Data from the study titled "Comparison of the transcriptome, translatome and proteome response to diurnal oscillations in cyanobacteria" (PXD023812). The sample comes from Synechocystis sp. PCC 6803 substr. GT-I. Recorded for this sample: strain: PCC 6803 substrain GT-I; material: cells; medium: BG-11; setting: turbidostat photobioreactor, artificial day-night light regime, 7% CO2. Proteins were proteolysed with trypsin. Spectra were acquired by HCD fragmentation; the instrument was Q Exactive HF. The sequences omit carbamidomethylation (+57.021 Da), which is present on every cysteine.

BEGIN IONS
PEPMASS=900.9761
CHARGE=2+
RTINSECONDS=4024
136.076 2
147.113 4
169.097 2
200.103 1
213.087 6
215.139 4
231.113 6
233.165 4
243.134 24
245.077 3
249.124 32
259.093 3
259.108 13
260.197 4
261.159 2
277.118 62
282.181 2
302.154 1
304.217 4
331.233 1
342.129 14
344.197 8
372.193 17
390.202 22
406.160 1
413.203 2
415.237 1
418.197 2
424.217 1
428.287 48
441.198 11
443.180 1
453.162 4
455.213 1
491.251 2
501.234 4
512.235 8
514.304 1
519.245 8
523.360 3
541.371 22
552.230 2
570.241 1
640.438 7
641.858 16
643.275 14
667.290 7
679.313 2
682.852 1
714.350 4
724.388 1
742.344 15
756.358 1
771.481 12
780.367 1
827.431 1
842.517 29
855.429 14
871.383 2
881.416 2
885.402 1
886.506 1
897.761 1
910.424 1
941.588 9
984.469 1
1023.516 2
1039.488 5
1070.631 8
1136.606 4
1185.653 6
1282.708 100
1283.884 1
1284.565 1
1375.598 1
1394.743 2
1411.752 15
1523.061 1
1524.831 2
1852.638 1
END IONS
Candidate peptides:
* EFLEPDEVAMVLPALK | firm
Mods: none | Chemical formula: C83H133N17O25S | Calculated mass: 1799.9379 Da | Error: -0.2 ppm | Share of listed intensity explained: 83% | Cleavages seen: 14 of 15 | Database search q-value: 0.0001 | Protein: Slr0149 protein (slr0149, P74448) | Position in protein: 133-148 | Protein's organism: Synechocystis sp. | Residues the ladder does not order: E1-F2
Fragment matches:
mz,ion
1282.708,y12
277.118,b2
428.287,y4
249.124,a2
842.517,y8
243.134,internal LE
390.202,b3
541.371,y5
372.193,b3-18
641.858,y12^2
1411.752,y13
643.275,internal PDEVAM
342.129,internal EPD
259.108,b2-18
771.481,y7
441.198,internal PDEV
941.588,y9
512.235,internal PDEVA
519.245,b4
1070.631,y10
344.197,internal MVL
640.438,y6
213.087,internal PD
1185.653,y11
215.139,internal LE-28
260.197,y2
147.113,y1
501.234,b4-18
233.165,internal FL-28
245.077,internal DE
1524.831,y14
491.251,a4
282.181,internal LPA
169.097,internal PA
261.159,internal FL
302.154,internal VAM
415.237,internal AMVL
455.213,internal LEPD
331.233,y3
Likely also present: EALQFLLAQQYLNMGTTIGSSDSSK [z=3] - y7 667.290, y9 881.416, b8 886.506, y11 1039.488